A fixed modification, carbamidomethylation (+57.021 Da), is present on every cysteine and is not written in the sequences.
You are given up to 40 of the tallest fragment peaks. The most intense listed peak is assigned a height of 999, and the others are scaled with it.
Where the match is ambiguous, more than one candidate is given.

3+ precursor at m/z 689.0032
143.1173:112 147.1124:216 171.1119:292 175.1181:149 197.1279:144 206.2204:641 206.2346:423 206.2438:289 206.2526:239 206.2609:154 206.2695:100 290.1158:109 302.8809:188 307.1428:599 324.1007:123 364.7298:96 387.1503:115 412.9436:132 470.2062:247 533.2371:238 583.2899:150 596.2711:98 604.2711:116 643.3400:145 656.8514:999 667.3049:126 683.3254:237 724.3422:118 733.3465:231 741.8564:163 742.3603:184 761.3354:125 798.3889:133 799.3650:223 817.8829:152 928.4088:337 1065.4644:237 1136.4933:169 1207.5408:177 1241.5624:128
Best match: [+42.0106]-KALDSTTVAAHESEIYCK (confidence 90%)
PTMs: acetylation on the N-terminus; Precursor error: +2.1 ppm; Source protein: Cysteine and glycine-rich protein 3 (Csrp3, P50462); Location: 42-59; Taxon: Mus musculus; Order not fixed by the main ion series: A2-V8, S13-E14
Peak assignments:
ion	m/z
y2	307.1428
y7	928.4088
b1	171.1119
y3	470.2062
y8(2+)	533.2371
prec-17(3+)	683.3254
y8	1065.4644
b14-17(2+)	733.3465
y6	799.3650
y1	147.1124
b7-17	742.3603
y10	1207.5408
y9	1136.4933
b14(2+)	741.8564
y4	583.2899
int YC	324.1007
y10(2+)	604.2711
a1	143.1173
y2-17	290.1158

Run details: Derived from Mus musculus. Sample conditions: genotype: wild type; treatment: anti-MCCA antibody pull-down. Proteolysis was carried out with trypsin. Instrument and fragmentation method: Q Exactive, HCD.